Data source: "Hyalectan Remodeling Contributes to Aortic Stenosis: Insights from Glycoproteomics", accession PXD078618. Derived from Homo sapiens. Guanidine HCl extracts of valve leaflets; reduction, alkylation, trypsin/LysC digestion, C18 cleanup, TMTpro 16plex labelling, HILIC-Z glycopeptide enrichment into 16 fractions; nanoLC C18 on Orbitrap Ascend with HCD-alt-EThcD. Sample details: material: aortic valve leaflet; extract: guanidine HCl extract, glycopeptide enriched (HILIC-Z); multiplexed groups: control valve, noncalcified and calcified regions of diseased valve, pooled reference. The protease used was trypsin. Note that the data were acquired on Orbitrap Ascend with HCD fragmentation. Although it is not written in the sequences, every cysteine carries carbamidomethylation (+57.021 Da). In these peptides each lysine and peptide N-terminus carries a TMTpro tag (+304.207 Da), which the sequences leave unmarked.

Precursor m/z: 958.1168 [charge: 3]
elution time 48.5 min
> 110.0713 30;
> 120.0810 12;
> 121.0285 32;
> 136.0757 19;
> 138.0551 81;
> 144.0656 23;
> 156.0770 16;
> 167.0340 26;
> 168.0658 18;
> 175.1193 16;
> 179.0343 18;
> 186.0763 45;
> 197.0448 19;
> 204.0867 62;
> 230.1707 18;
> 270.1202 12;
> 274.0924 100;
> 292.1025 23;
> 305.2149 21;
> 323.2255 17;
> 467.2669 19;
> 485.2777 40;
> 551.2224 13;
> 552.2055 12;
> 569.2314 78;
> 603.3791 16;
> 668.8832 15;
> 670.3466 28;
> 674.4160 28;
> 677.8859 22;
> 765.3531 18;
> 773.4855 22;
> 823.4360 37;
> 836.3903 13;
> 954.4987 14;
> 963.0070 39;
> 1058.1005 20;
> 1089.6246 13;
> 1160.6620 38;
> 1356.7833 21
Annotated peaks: 274.0924: ox NeuAc-H2O, 138.0551: ox HexNAc fragment, 569.2314: y5, 204.0867: ox HexNAc, 186.0763: ox HexNAc-H2O, 963.0070: Y0(2+), 1160.6620: b10, 110.0713: imm H, 674.4160: b4, 144.0656: ox HexNAc fragment, 292.1025: ox NeuAc, 773.4855: b5, 305.2149: intact tag, 1356.7833: b12, 765.3531: y7, 168.0658: ox HexNAc-2H2O, 156.0770: y1, 603.3791: b3, 836.3903: y8, 1089.6246: b9, 551.2224: y5-H2O, 552.2055: y5-NH3, 270.1202: y2
What it could be:
- VQAAVGTSAAPVPSDNH and O-linked sugar of composition HexNAc1Hex1NeuAc2 (+947.323 Da), position not fixed by the fragments (90%)
Observed mass: 2871.329 Da